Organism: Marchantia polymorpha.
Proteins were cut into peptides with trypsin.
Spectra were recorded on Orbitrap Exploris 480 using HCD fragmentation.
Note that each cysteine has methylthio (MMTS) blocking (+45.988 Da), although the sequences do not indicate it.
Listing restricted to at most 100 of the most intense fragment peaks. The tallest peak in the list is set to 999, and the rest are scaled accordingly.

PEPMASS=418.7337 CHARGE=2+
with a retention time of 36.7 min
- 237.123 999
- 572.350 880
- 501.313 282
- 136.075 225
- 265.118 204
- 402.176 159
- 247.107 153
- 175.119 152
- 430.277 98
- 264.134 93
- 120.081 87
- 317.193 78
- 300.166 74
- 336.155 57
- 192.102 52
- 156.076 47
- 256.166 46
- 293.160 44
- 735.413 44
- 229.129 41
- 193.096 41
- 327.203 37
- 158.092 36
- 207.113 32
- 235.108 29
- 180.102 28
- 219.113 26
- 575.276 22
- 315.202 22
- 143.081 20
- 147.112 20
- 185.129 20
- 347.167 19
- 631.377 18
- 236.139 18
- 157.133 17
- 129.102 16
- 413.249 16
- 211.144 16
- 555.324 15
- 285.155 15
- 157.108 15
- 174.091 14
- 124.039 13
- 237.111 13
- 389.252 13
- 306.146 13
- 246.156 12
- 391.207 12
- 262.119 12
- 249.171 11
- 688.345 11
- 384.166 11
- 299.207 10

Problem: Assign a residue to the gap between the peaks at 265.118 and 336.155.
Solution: That is a gap of 71.037, so it matches alanine (A) (residue mass 71.037).

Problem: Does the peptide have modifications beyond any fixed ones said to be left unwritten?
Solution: No, none to report.

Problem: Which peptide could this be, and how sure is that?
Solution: TYAAIAAR
P(correct): 99%

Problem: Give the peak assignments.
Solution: immonium Y (136.075), internal AA (143.081), y1-H2O (157.108), internal AI-CO (157.133), y1-NH3 (158.092), y1 (175.119), internal AI (185.129), internal YA-CO (207.113), y2-NH3 (229.129), internal YA (235.108), a2 (237.123), y2 (246.156), b2-H2O (247.107), internal AAI (256.166), b2 (265.118), y3-NH3 (300.166), internal YAA (306.146), y3 (317.193), internal AAIA (327.203), b3 (336.155), y4-NH3 (413.249), y4 (430.277), y5 (501.313), y6-NH3 (555.324), y6 (572.350), y7 (735.413)

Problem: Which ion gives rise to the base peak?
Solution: The ion a2 gives the peak at m/z 237.123; it corresponds to the first 2 residues (TY), charge 1+, minus CO.

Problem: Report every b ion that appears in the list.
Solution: b2 and b3.

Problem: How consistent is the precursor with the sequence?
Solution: Calculation gives m/z 418.7349, hence an error of -2.8 ppm.

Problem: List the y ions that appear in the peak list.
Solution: y1, y2, y3, y4, y5, y6 and y7.